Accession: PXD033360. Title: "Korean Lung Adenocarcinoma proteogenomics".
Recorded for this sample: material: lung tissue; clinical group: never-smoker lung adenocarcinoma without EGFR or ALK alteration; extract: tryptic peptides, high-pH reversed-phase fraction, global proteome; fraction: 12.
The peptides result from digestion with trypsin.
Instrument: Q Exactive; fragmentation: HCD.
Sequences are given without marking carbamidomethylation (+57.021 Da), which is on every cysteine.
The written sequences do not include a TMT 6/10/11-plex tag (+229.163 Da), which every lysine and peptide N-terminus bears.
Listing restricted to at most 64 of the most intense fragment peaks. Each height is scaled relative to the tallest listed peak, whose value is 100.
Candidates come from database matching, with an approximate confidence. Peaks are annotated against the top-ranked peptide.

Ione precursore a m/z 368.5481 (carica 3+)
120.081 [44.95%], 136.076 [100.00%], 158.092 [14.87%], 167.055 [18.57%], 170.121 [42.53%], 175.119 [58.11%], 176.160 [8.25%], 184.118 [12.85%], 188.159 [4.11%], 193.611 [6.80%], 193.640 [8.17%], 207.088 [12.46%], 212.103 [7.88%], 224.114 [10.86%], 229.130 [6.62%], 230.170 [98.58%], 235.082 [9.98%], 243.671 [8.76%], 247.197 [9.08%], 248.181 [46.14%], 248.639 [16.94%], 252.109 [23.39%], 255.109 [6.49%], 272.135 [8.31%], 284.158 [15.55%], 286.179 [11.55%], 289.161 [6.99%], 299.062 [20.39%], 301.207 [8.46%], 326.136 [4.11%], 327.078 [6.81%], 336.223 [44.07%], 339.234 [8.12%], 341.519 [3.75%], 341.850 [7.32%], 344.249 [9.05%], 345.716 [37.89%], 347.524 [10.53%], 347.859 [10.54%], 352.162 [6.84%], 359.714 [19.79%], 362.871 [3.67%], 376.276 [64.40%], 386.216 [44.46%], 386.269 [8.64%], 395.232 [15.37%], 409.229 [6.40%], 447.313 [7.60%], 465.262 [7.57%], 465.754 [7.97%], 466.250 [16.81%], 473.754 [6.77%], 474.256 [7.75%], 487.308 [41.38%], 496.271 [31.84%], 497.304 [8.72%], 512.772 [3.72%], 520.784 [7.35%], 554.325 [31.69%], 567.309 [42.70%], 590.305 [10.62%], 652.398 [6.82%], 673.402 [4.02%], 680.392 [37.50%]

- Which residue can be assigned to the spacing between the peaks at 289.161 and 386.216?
  The match is proline (P): gap 97.055, residue mass 97.053.

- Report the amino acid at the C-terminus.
  It is arginine (R).

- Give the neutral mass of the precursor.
  Taking the proton mass 1.00728 off the m/z and then multiplying by 3 gives 1102.622 Da.

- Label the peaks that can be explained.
  y1: 175.119
y2: 289.161
y3: 386.216
y3^2: 193.611
y5: 590.305
b1: 386.269
b1^2: 193.640
b3^2: 286.179
b4^2: 359.714
b6^2: 465.262
y1-NH3: 158.092
y2-NH3: 272.135
b2-NH3: 497.304
b3-NH3: 554.325
precursor-NH3^3: 362.871
immonium F: 120.081
tag ion: 230.170

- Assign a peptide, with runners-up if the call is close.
  1. RQGFPNR (99%)